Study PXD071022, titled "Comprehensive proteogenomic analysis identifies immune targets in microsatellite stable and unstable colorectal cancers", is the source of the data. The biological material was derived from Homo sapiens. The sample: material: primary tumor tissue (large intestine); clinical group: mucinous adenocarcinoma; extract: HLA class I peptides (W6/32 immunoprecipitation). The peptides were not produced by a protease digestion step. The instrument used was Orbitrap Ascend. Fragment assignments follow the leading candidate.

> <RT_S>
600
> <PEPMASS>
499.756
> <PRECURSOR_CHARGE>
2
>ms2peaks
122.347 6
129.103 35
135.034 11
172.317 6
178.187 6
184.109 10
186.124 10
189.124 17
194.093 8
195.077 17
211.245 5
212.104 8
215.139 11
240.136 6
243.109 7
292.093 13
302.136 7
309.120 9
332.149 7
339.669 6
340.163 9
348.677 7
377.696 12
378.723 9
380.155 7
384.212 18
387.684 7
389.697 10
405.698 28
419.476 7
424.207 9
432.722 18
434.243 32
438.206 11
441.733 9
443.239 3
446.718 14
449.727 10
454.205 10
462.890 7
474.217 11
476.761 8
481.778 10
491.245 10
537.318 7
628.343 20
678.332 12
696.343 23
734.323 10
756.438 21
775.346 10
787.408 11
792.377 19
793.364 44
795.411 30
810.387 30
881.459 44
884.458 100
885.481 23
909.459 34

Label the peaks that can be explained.
y2+	189.12
y7+	787.41
y8+	884.46
b2+	212.10
b4+	454.21
b6+	696.34
b6++	348.68
b7+	810.39
b7++	405.70
b8+	909.46
b2-H2O+	194.09
b2-NH3+	195.08
b3-NH3+	309.12
b6-H2O+	678.33
b6-H2O++	339.67
b6-NH3++	340.16
b7-H2O+	792.38
b7-NH3+	793.36
b8-NH3++	446.72
a2+	184.11
a8+	881.46
precursor-NH3++	491.25
internal NQ	243.11

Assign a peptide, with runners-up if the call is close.
#1 NPNQNKNVA: 0.98

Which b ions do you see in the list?
b2, b4, b6, b7 and b8.